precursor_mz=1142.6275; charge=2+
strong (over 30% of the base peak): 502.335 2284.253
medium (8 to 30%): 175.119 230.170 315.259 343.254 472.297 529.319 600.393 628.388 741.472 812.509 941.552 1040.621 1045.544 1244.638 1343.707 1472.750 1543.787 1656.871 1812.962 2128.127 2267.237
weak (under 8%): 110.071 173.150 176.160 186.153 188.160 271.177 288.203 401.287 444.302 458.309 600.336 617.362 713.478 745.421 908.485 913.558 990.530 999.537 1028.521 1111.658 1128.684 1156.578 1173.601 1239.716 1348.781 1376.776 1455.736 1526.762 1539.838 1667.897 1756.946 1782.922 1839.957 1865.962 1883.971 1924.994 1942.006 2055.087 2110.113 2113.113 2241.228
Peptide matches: {"[+229.1629]-LEGVLAEVAQHYQDTLIR": "confident"}
Mods: a TMT 6/10/11-plex tag on the N-terminus
Elemental formula: C99[13C]4H167N26[15N]O31
Share of listed intensity explained: 90%
Protein: Ras GTPase-activating-like protein IQGAP1 (IQGAP1, P46940)
Location: 568-585
Species: Homo sapiens
Observed mass: 2283.240 Da
Annotation: 175.119 y1; 288.203 y2; 401.287 y3; 502.335 y4; 617.362 y5; 745.421 y6; 908.485 y7; 1045.544 y8; 1173.601 y9; 1244.638 y10; 1343.707 y11; 1472.750 y12; 1543.787 y13; 1656.871 y14; 1812.962 y16; 1942.006 y17; 343.254 b1; 472.297 b2; 529.319 b3; 628.388 b4; 741.472 b5; 812.509 b6; 941.552 b7; 1040.621 b8; 1111.658 b9; 1239.716 b10; 1376.776 b11; 1539.838 b12; 1667.897 b13; 1782.922 b14; 1883.971 b15; 271.177 y2-NH3; 600.336 y5-NH3; 1028.521 y8-NH3; 1156.578 y9-NH3; 1455.736 y12-NH3; 1526.762 y13-NH3; 1924.994 y17-NH3; 1865.962 b15-H2O; 315.259 a1; 444.302 a2; 600.393 a4; 713.478 a5; 913.558 a7; 1348.781 a11; 2284.253 parent; 110.071 Imm-H; 230.170 tag ion

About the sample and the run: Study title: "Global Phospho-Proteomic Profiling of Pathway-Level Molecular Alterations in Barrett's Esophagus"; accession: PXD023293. Sample from Homo sapiens. Conditions of this sample: material: esophageal biopsy; multiplexed: Barrett's esophagus, paired adjacent normal and non-Barrett's control biopsies. For digestion, trypsin was used. Mass spectrometer used: Q Exactive HF-X. Fragments with a clear isotope pattern were recalculated as singly charged ions.